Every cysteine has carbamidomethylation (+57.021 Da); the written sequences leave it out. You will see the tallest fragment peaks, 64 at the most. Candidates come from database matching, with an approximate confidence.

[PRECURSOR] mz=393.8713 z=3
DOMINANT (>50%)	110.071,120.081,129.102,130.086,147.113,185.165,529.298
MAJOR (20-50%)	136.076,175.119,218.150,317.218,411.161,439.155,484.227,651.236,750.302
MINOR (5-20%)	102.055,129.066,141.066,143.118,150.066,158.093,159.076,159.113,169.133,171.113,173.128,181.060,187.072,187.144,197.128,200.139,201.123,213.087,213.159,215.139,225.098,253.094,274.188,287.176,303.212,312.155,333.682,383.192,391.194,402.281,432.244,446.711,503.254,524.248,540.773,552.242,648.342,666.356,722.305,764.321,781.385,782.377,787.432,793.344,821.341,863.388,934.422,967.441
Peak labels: 147.113 [y1 +K] | 218.150 [y2 +A] | 317.218 [y3 +V] | 159.113 [y3++] | 432.244 [y4 +D] | 529.298 [y5 +P] | 666.356 [y6 +H] | 333.682 [y6++] | 781.385 [y7 +D] | 391.194 [y7++] | 967.441 [y9 +GE] | 484.227 [y9++] | 540.773 [y10++ +L] | 213.159 [b2 +VL] | 863.388 [b8] | 129.102 [y1-H2O] | 130.086 [y1-NH3] | 200.139 [y2-H2O] | 201.123 [y2-NH3] | 648.342 [y6-H2O] | 446.711 [y8-H2O++] | 185.165 [a2] | 143.118 [internal LG-CO] | 159.076 [internal GE-CO] | 171.113 [internal LG] | 187.072 [internal GE] | 213.087 [internal PD] | 225.098 [internal DH-CO] | 253.094 [internal DH] | 312.155 [internal PDV] | 383.192 [internal PDVA] | 439.155 [internal GEDH] | 102.055 [Imm-E] | 110.071 [Imm-H]
Proposed peptide: VLGEDHPDVAK
Conf.: firm, 99%
Mods: none
Calculated mass: 1178.5932 Da
Precursor error: -0.9 ppm
Explained intensity: 66%
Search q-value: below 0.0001
From protein: Kinesin light chain (DPMN_096272, A0A9D4R5A3)
Residues: 291-301
Precursor neutral mass: 1178.592 Da
Order not fixed by the main ion series: G3-E4

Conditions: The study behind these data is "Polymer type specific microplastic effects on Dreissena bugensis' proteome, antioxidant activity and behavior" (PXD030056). This sample is of Dreissena rostriformis bugensis origin. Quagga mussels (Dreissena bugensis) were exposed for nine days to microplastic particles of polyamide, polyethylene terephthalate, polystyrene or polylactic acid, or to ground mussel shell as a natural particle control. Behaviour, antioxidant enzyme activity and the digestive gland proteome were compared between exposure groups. Recorded for this sample: material: digestive gland. Digestion of the proteins employed trypsin. The instrument in this experiment was Q Exactive HF-X.